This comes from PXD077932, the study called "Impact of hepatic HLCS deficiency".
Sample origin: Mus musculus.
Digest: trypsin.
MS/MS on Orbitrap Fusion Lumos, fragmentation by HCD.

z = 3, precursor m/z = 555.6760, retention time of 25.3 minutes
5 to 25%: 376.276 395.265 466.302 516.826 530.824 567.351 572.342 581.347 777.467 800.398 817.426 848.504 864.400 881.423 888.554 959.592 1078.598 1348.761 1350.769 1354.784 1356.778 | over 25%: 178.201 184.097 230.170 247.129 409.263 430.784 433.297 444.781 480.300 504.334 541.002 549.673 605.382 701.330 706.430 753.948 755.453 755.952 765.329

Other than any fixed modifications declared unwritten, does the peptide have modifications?
Yes, report a TMT 6/10/11-plex tag on the N-terminus, a TMT 6/10/11-plex tag on K1 and a TMT 6/10/11-plex tag on K10.

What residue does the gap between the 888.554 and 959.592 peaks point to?
Between the peaks lies a gap of 71.038, matching alanine (A), for which the residue mass is 71.037.

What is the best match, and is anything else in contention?
[TMT6plex]-K[TMT6plex]TEAATTAGK[TMT6plex]
How sure: 99%
Alternative assignments: none in contention

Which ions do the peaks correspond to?
- y1, 376.28
- y2, 433.30
- y3, 504.33
- y4, 605.38
- y5, 706.43
- y6, 777.47
- y7, 848.50
- y9, 1078.60
- b3 2+, 409.26
- b4, 888.55
- b4 2+, 444.78
- b5, 959.59
- b5 2+, 480.30
- b6 2+, 530.82
- b7 2+, 581.35
- b7-H2O 2+, 572.34
- p-H2O 3+, 549.67
- whole tag, 230.17

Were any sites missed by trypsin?
The enzyme failed to cut after K1, giving a count of 1.

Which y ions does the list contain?
y1, y2, y3, y4, y5, y6, y7 and y9.

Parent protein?
Microtubule-associated protein 4 (Map4, P27546), residues 932 to 941.

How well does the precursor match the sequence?
From the calculated m/z, 555.6765, an error of -0.9 ppm follows.